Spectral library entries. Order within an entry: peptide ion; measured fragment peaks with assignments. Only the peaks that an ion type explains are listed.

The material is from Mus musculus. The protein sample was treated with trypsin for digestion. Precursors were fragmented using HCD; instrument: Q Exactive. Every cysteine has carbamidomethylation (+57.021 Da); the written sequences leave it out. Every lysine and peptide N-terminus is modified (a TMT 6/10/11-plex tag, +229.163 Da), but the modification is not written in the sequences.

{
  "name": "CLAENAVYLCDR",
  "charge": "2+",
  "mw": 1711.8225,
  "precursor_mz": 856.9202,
  "peak_mz": [112.087, 133.043, 136.076, 158.093, 175.119, 230.170, 249.160, 273.119, 274.122, 276.065, 277.156, 285.155, 290.147, 362.206, 390.201, 433.152, 450.177, 475.291, 503.285, 546.234, 546.327, 563.261, 574.321, 675.372, 703.368, 709.297, 726.328, 817.409, 888.446, 896.423, 959.515, 987.515, 1010.468, 1139.515, 1150.578, 1210.549, 1323.630],
  "RelativeIntensity": [59, 75, 261, 88, 648, 999, 22, 19, 28, 77, 19, 20, 57, 349, 715, 83, 66, 128, 202, 58, 21, 59, 215, 23, 205, 18, 116, 226, 301, 35, 25, 190, 105, 32, 52, 86, 31],
  "ann": ["immonium R-NH3", "immonium C(cam)", "immonium Y", "y1-NH3", "y1", "whole tag", "internal YL-CO", "y2-NH3", "internal LC", "internal CD", "internal YL", "internal NAV", "y2", "a1", "b1", "y3-NH3", "y3", "a2", "b2", "y4-NH3", "a3", "y4", "b3", "a4", "b4", "y5-NH3", "y5", "b5", "b6", "y7", "a7", "b7", "y8", "y9", "b8", "y10", "y11"]
}
How sure: confident, 99%

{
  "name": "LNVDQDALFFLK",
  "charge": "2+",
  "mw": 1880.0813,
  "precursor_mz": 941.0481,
  "peak_mz": [120.081, 185.128, 230.171, 244.093, 300.155, 315.260, 332.196, 343.254, 359.120, 359.249, 376.276, 429.303, 457.298, 489.361, 528.371, 556.365, 636.429, 671.394, 783.497, 799.451, 896.578, 897.457, 914.480, 932.535, 967.617, 968.491, 985.517, 1098.600, 1099.609, 1210.695, 1245.667, 1246.664, 1325.733, 1326.729, 1392.737],
  "RelativeIntensity": [177, 11, 999, 17, 13, 157, 10, 251, 18, 10, 432, 61, 310, 200, 85, 59, 144, 311, 112, 28, 42, 11, 241, 29, 76, 11, 117, 68, 70, 15, 39, 49, 14, 16, 12],
  "ann": ["immonium F", "internal AL", "whole tag", "internal DQ", "internal DAL", "a1", "internal ALF", "b1", "internal DQD", "y1-NH3", "y1", "a2", "b2", "y2", "a3", "b3", "y3", "b4", "y4", "b5", "y5", "b6-NH3", "b6", "p-NH3++", "y6", "b7-NH3", "b7", "b8", "b8 isotope", "y8", "b9", "b9 isotope", "y9", "y9 isotope", "b10"]
}
How sure: confident, 99%